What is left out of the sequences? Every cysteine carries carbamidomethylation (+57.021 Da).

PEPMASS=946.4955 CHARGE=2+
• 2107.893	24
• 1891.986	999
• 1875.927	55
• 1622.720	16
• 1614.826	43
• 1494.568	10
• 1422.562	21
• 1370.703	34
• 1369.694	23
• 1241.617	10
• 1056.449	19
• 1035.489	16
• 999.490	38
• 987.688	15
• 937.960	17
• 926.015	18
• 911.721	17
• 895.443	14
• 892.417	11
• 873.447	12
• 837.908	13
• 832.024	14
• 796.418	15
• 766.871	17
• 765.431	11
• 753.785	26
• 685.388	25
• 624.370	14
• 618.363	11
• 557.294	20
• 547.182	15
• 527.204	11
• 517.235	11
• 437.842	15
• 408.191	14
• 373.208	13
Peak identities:
373.21: y3
557.29: y5
685.39: y6
1369.69: y12
766.87: y13++
873.45: b15++
796.42: y7-H2O
1891.99: precursor
1370.70: y12 isotope
Putative peptide: LFVYQIEANEKPSPEK 90%
Bonds covered: 6 of 15
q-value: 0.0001
Observed mass: 1890.976 Da
Residues the ladder does not order: L1-V3, Q5-E10, P12-S13, P14-E15

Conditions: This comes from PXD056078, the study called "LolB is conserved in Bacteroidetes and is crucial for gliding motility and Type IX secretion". Sample origin: Flavobacterium johnsoniae. Peptides were produced with trypsin as the protease. Spectrometer: timsTOF Pro.